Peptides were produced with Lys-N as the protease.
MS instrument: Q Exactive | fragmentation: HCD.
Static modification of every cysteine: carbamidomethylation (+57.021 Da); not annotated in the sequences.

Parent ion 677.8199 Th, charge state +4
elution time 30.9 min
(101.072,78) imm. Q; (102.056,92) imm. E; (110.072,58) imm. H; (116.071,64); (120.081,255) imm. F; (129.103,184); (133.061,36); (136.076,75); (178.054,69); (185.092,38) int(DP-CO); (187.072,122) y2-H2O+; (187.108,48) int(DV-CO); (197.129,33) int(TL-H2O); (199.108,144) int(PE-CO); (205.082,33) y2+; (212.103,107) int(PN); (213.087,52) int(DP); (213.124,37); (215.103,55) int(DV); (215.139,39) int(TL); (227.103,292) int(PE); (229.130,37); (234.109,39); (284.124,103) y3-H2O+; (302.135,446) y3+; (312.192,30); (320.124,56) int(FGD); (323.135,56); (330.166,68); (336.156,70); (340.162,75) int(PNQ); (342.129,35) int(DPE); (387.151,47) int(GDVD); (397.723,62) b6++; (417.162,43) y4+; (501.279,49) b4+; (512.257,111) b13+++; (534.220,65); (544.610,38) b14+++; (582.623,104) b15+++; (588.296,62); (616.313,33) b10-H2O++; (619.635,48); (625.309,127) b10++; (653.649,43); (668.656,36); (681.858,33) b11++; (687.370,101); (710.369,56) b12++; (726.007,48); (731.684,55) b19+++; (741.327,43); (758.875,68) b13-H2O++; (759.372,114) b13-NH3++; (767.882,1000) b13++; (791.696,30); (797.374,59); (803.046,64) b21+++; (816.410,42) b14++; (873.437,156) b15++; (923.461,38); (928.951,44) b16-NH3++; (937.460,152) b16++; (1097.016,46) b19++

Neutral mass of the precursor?
2707.250 Da = 4 × (m/z − 1.00728).

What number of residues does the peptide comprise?
Peptide length = 24 residues.

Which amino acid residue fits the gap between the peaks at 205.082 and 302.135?
The spacing of 97.053 matches proline (P), whose residue mass is 97.053.

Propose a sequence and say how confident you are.
- KRTDRHPPCTLGDPNQFGDVDPEG | 0.99